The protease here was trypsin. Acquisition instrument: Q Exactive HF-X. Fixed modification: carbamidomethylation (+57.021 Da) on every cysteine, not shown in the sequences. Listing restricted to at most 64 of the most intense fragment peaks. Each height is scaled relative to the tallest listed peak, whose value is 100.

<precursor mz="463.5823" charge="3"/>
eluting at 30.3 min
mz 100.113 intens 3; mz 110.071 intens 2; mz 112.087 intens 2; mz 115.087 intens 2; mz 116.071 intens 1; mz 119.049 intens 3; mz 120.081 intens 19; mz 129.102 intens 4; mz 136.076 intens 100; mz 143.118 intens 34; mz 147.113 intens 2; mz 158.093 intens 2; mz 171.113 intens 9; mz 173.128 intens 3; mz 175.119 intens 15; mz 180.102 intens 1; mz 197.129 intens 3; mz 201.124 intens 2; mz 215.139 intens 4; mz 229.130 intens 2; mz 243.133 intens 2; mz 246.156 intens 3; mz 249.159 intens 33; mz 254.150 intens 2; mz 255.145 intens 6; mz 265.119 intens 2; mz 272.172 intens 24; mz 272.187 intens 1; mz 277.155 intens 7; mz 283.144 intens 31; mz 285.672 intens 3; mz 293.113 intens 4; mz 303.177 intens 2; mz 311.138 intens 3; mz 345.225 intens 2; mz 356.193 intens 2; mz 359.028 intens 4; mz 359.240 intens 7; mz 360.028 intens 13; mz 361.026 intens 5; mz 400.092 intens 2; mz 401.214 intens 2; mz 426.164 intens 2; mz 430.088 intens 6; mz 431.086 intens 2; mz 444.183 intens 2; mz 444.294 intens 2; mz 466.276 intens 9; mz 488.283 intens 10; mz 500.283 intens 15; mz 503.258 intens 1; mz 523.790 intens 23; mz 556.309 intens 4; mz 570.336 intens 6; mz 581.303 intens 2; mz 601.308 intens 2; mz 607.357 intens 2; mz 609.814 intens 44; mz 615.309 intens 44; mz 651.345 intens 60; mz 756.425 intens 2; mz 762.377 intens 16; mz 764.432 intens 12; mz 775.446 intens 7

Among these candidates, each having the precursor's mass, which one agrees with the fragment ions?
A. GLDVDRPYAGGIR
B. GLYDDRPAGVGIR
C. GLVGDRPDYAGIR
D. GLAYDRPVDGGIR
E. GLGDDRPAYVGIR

E.

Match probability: 99%
Explained peaks: 112.087 (imm(R-NH3)) | 136.076 (imm(Y)) | 143.118 (a(2)) | 158.093 (y(1)-NH3) | 171.113 (b(2)) | 175.119 (y(1)) | 345.225 (y(3)) | 444.183 (GDDR internal) | 444.294 (y(4)) | 466.276 (y(8)²⁺) | 523.790 (y(9)²⁺) | 581.303 (y(10)²⁺) | 601.308 (y(11)-NH3²⁺) | 607.357 (y(5)) | 609.814 (y(11)²⁺) | 775.446 (y(7))
Looks chimeric with: YFDVEPR, charge 2, m/z 463.23; its peaks: 272.172 (y(2)) | 311.138 (b(2)) | 401.214 (y(3)) | 426.164 (b(3)) | 500.283 (y(4)) | 615.309 (y(5)) | 762.377 (y(6))